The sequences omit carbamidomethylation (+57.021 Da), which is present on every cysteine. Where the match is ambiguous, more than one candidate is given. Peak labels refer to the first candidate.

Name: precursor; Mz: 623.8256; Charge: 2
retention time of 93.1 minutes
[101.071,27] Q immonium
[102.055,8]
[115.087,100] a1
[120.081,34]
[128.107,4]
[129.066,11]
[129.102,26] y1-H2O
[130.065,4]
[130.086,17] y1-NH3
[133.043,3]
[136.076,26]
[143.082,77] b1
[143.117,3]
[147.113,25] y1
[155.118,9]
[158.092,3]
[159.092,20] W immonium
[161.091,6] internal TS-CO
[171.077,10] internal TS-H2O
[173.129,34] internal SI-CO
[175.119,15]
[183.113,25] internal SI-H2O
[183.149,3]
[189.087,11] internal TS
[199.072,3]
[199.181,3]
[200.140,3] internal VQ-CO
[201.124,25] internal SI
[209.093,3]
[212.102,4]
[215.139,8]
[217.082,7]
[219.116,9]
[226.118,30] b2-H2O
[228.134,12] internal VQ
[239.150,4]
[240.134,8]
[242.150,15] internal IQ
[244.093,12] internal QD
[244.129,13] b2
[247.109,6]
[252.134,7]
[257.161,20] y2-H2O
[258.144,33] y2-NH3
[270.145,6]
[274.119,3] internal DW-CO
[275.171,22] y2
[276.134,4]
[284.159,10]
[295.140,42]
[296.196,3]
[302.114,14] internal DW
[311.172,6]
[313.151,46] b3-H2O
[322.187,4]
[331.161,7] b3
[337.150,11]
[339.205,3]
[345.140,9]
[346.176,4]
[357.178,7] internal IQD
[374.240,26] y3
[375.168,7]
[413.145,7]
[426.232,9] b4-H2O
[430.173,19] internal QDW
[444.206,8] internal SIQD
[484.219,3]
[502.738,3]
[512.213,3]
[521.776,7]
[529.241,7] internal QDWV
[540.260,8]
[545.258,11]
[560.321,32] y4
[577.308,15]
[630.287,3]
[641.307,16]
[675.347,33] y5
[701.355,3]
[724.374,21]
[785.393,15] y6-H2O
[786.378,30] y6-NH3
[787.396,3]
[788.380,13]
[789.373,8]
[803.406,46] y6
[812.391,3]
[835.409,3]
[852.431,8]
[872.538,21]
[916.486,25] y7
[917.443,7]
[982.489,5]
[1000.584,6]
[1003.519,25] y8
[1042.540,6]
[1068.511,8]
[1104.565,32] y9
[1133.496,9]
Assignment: [Carbamyl]-VTSIQDWVQK, 90%
PTMs: carbamylation on the N-terminus
Molecular formula: C55H87N15O18
Precursor error: +1.0 ppm
Share of listed intensity explained: 66%
Backbone bonds with an ion: 9 of 9
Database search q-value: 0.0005
Source protein: Haptoglobin (HP, P00738)
Position in protein: 392-401
Measured neutral mass: 1245.637 Da
Order not shown by the fragments: none

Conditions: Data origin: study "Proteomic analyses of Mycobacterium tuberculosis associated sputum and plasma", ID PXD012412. The study covers Mycobacterium tuberculosis and Homo sapiens. Conditions of this sample: extract: FASP tryptic digest. enzyme=trypsin. MS instrument: Q Exactive | fragmentation: HCD.